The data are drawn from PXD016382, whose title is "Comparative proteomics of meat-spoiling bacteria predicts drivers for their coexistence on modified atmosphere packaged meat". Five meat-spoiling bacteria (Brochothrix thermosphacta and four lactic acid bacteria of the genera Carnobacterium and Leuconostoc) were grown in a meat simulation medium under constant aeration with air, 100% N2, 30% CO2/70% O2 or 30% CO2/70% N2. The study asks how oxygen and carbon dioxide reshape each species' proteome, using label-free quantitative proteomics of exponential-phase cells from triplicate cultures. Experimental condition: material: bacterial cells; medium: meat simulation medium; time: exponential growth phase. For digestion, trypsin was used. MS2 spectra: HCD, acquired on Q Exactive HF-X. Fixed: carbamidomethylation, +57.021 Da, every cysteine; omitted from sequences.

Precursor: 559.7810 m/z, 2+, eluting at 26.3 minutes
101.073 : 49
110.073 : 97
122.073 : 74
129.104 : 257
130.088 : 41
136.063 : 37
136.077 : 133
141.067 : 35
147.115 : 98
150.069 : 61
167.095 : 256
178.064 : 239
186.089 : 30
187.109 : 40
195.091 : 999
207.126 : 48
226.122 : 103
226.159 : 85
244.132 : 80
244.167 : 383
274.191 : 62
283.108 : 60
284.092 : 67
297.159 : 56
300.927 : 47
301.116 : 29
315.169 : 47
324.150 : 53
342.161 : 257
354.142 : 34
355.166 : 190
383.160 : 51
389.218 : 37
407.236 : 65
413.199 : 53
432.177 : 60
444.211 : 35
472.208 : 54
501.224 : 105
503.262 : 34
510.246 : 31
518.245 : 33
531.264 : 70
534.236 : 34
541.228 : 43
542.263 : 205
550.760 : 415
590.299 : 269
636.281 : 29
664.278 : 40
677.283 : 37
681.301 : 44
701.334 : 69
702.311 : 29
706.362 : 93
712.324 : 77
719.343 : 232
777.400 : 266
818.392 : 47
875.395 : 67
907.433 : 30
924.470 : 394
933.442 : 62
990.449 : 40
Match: GHFAGNQYPK - near certain, 99%
Modifications: none
Monoisotopic mass: 1117.5305 Da
Error: +15.1 ppm
Bond coverage: 7 of 9
Protein: Pyruvate dehydrogenase E1 component subunit alpha (pdhA, A0A1D2LH44)
Organism: Brochothrix thermosphacta
Measured neutral mass: 1117.547 Da
Stretches of unproven order: G5-Q7
Fragment matches:
147.115: y1
244.167: y2
407.236: y3
706.362: y6
777.400: y7
924.470: y8
531.264: y9²⁺
195.091: b2
342.161: b3
413.199: b4
712.324: b7
875.395: b8
129.104: y1-H2O
130.088: y1-NH3
226.159: y2-H2O
324.150: b3-H2O
167.095: a2
101.073: imm(Q)
110.073: imm(H)
136.077: imm(Y)